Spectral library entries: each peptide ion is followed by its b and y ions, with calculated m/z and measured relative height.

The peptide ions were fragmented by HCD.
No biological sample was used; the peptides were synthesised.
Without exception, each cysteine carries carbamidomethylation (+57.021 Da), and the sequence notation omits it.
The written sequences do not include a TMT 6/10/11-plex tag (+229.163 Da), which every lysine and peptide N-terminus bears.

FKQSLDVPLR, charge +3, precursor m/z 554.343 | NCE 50
175.119(100) = y(1)
288.203(4) = y(2)
367.752(10) = b(2)++
377.239(19) = b(1)
385.256(31) = y(3)
431.781(17) = b(3)++
475.297(17) = b(4)++
484.324(89) = y(4)
531.839(7) = b(5)++
589.353(62) = b(6)++
599.351(5) = y(5)
712.435(2) = y(6)
734.497(1) = b(2)
799.467(5) = y(7)
862.555(2) = b(3)
927.526(4) = y(8)
949.587(5) = b(4)
1177.698(4) = b(6)

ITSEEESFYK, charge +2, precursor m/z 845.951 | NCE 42
343.254(100) = b(1)
376.276(91) = y(1)
444.302(43) = b(2)
531.334(28) = b(3)
539.339(53) = y(2)
660.377(43) = b(4)
686.407(16) = y(3)
773.440(20) = y(4)
789.419(37) = b(5)
902.482(11) = y(5)
918.462(36) = b(6)
1005.494(20) = b(7)
1031.525(5) = y(6)
1152.562(4) = b(8)
1348.647(6) = y(9)

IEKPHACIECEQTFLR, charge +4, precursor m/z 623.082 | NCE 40
175.119(35) = y(1)
288.203(10) = y(2)
343.254(9) = b(1)
355.227(51) = b(5)+++
378.906(18) = b(6)+++
415.281(100) = b(3)++
432.250(24) = b(7)+++
435.271(12) = y(3)
463.807(41) = b(4)++
469.944(3) = b(8)+++
472.297(11) = b(2)
512.958(5) = b(9)+++
532.337(84) = b(5)++
536.319(27) = y(4)
567.855(37) = b(6)++
647.871(24) = b(7)++
664.378(25) = y(5)
704.413(7) = b(8)++
768.934(10) = b(9)++
793.420(19) = y(6)
829.555(5) = b(3)
848.949(2) = b(10)++
953.451(32) = y(7)
1082.494(24) = y(8)
1195.578(7) = y(9)
1355.608(4) = y(10)
1426.645(2) = y(11)

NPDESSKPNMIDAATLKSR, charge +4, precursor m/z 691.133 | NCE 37
175.119(12) = y(1)
262.151(3) = y(2)
310.208(1) = y(3)++
344.213(44) = b(1)
366.750(3) = y(4)++
417.274(3) = y(5)++
441.266(2) = b(2)
452.793(2) = y(6)++
488.311(100) = y(7)++
545.825(6) = y(8)++
556.293(24) = b(3)
602.367(8) = y(9)++
608.832(44) = b(7)++
619.409(3) = y(3)
635.045(4) = y(13)+++
657.359(3) = b(8)++
664.055(3) = y(14)+++
667.887(4) = y(10)++
685.335(8) = b(4)
693.066(9) = y(15)+++
714.380(12) = b(9)++
724.908(2) = y(11)++
732.493(3) = y(4)
736.080(18) = y(16)+++
772.367(4) = b(5)
773.435(19) = y(12)++
774.423(7) = y(17)+++
779.900(7) = b(10)++
806.774(25) = y(18)+++
833.541(4) = y(5)
834.128(2) = b(17)+++
836.442(3) = b(11)++
859.399(3) = b(6)
863.138(10) = b(18)+++
893.956(23) = b(12)++
904.578(3) = y(6)
929.474(3) = b(13)++
964.993(2) = b(14)++
975.615(5) = y(7)
1015.517(1) = b(15)++
1039.096(1) = y(15)++
1090.642(6) = y(8)
1203.726(2) = y(9)

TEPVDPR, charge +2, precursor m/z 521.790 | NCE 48
175.119(55) = y(1)
272.172(100) = y(2)
331.218(13) = b(1)
460.260(19) = b(2)
557.313(4) = b(3)
656.382(3) = b(4)
771.409(7) = b(5)